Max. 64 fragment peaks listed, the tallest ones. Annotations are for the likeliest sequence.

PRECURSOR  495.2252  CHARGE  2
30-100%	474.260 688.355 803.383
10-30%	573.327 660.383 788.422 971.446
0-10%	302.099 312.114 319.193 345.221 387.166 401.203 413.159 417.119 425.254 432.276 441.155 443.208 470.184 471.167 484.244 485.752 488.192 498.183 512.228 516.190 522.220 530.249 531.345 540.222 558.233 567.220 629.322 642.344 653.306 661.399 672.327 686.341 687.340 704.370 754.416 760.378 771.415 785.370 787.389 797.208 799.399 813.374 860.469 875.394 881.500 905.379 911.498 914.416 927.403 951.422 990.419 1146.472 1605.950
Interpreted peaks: {"345.22": "y3+", "474.26": "y4+", "573.33": "y5+", "688.36": "y6+", "803.38": "y7+", "302.10": "b3+", "417.12": "b4+", "516.19": "b5+", "785.37": "y7-H2O+", "914.42": "y8-H2O+", "498.18": "b5-H2O+", "488.19": "a5+"}
Top candidate: GEDDVEGIR, 99%
Elemental formula: C39H64N12O18
Mass error: -10.4 ppm
Explained intensity: 62%
Bond coverage: 5 of 8
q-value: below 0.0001
Protein: Carboxylic ester hydrolase (PDIGIT_LOCUS9791, A0A9W4UKR8)
Protein positions: 478-486
Organism: Periconia digitata
Observed mass: 988.436 Da
Residues the ladder does not order: G1-E2, G7-R9

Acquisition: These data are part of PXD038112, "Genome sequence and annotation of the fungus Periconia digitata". The sample was prepared from Periconia digitata. Experimental condition: strain: Y3 (CNCM I-4278); material: mycelium. Protein cleavage by trypsin. The mass spectrometer was timsTOF Pro.